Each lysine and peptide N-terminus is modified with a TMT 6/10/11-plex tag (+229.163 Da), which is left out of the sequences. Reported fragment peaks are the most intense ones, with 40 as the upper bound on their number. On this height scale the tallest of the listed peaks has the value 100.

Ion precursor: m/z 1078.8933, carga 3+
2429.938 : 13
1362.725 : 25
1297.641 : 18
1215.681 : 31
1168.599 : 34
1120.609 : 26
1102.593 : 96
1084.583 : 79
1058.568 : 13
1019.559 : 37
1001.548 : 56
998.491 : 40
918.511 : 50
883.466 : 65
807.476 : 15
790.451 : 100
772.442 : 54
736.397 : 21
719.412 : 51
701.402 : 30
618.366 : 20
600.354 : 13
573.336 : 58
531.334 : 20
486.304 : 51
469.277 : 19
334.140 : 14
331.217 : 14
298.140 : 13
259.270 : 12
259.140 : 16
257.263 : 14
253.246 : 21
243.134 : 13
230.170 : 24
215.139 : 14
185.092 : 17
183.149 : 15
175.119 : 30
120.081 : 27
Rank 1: TLSSTAQTTIEIDSLFEGIDFYSPITR
Certainty: high
Modifications: only the fixed ones
Chemical formula: C142[13C]4H229N32[15N]O49
Theoretical neutral mass: 3233.6546 Da
Precursor error: +1.1 ppm
Explained intensity: 85%
Bonds covered: 17 of 26
Neutral mass: 3233.658 Da
Stretches of unproven order: L2-S3, I10-E11, I12-F16, G18-I19, P24-T26
Peaks accounted for:
2429.938 : 13 "n/a"
1362.725 : 25 "b11"
1297.641 : 18 "y11"
1215.681 : 31 "b10-H2O"
1168.599 : 34 "y10"
1120.609 : 26 "b9"
1102.593 : 96 "b9-H2O"
1084.583 : 79 "n/a"
1058.568 : 13 "n/a"
1019.559 : 37 "b8"
1001.548 : 56 "b8-H2O"
998.491 : 40 "y8"
918.511 : 50 "b7"
883.466 : 65 "y7"
807.476 : 15 "n/a"
790.451 : 100 "b6"
772.442 : 54 "b6-H2O"
736.397 : 21 "y6"
719.412 : 51 "b5"
701.402 : 30 "b5-H2O"
618.366 : 20 "b4"
600.354 : 13 "b4-H2O"
573.336 : 58 "y5"
531.334 : 20 "b3"
486.304 : 51 "y4"
469.277 : 19 "y4-NH3"
334.140 : 14 "int(FEG)"
331.217 : 14 "b1"
298.140 : 13 "n/a"
259.270 : 12 "n/a"
259.140 : 16 "y2-NH3"
257.263 : 14 "n/a"
253.246 : 21 "n/a"
243.134 : 13 "int(IE)"
230.170 : 24 "whole tag"
215.139 : 14 "int(TI)"
185.092 : 17 "int(SP)"
183.149 : 15 "n/a"
175.119 : 30 "y1"
120.081 : 27 "imm. F"

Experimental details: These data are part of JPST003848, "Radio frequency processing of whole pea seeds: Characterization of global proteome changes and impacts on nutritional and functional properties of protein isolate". Species: Lathyrus oleraceus subsp. oleraceus. Sample conditions: material: seed protein isolate. Digested with trypsin. The peptides were measured on Q Exactive.